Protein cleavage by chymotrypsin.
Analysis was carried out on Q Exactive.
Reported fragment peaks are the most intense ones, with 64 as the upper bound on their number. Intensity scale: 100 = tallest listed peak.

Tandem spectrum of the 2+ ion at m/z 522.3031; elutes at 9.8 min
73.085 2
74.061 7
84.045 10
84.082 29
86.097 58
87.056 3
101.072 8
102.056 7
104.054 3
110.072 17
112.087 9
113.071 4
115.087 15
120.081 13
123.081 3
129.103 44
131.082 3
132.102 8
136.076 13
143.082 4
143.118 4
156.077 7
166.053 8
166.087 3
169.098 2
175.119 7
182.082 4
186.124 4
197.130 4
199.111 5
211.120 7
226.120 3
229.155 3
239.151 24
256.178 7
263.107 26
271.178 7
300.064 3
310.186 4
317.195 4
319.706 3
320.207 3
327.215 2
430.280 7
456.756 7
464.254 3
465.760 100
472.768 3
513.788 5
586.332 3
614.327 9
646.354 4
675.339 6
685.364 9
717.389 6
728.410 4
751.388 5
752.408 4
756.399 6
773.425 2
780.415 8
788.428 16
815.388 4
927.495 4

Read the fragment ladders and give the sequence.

The precursor appears at m/z 522.3031 with charge 2+; its neutral mass is 1042.592 Da.

The y ladder begins at 19.018 (water plus a proton) and is read from the C-terminus:
y1 132.102: +113.084 = L/I
y ion 430.280: +298.178 = a gap of unknown composition
y ion 646.354: +216.074 = a mass that would fit C + L/I, or D + T, or E + S
y ion 717.389: +71.035 = A
y ion 788.428: +71.039 = A
Difference between MH+ and the last y ion: 255.17 = a mass that would fit R + V

b fragments, read from the N-terminus, starting with one proton (1.007):
b2 256.178: +255.171 = a mass that would fit R + V
b3 327.215: +71.037 = A
b ion 614.327: +287.112 = a mass that would fit T + W
b ion 685.364: +71.037 = A
b ion 756.399: +71.035 = A
From the final b ion to the full peptide (MH+, water subtracted): 269.19 = a mass that would fit L/I + R

Across the two ladders, b 756.399 to the complement of y 132.102: 156.11 = R

The steps fix (255.171 Da)AA(216.074 Da)AARL, where a mass stands for residues that they leave open. Each L may be isoleucine.

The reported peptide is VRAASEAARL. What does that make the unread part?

VR weighs 255.170, for the gap of 255.171.
SE weighs 216.075, for the gap of 216.074.
Whole peptide: calculated 1042.588 Da, measured 1042.592.

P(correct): 99%
Peaks accounted for: y1 at 132.102, y4 at 430.280, y6 at 646.354, y7 at 717.389, y8 at 788.428, y9++ at 472.768, b2 at 256.178, b3 at 327.215, b6 at 614.327, b7 at 685.364, b8 at 756.399, b9++ at 456.756, y2-NH3 at 271.178, y9-NH3 at 927.495, y9-NH3++ at 464.254, b2-NH3 at 239.151, b3-NH3 at 310.186, a6 at 586.332, a8 at 728.410, prec-NH3++ at 513.788, immonium E-H2O at 84.045, immonium L/I at 86.097, immonium E at 102.056, immonium R-NH3 at 112.087